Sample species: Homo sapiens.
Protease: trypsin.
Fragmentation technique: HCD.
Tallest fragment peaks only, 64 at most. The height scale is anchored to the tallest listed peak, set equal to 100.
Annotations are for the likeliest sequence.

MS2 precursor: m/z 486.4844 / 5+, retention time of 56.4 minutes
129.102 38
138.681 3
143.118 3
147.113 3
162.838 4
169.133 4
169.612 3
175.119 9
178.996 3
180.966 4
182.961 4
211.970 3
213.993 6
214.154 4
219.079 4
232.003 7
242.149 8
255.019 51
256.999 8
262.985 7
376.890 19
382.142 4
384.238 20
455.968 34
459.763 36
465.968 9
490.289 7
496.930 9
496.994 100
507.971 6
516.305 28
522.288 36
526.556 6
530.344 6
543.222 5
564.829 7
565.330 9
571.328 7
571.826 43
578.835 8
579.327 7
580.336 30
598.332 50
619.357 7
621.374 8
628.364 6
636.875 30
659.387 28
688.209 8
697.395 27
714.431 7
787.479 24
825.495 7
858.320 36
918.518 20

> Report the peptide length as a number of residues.
The peptide is 20 residues long.

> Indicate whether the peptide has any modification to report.
Yes. Modification(s): oxidation on M8.

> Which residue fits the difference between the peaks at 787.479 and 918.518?
Spacing 131.039 -> methionine (M), residue mass 131.040.

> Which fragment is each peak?
ion	m/z
b5	598.332
y9-NH3(2+)	571.826
b9(2+)	522.288
y7(2+)	459.763
y10(2+)	636.875
y9(2+)	580.336
y8(2+)	516.305
y5	659.387
b6	697.395
y6	787.479
b3	384.238
y7	918.518
y1	175.119
int. LQ	242.149
b10(2+)	578.835
b7	825.495
y9-H2O(2+)	571.328
y4	530.344
y10-NH3(2+)	628.364
int. LQ-CO	214.154
int. M[Oxidation]A	219.079

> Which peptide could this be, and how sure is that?
RVQVDVKM[Oxidation]AILQIMKELNKR, 0.99

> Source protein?
Transcription intermediary factor 1-beta (TRIM28, Q13263), residues 290 to 309.

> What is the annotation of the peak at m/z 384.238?
For m/z 384.238, the assignment is b3: the first 3 residues (RVQ), charge 1+.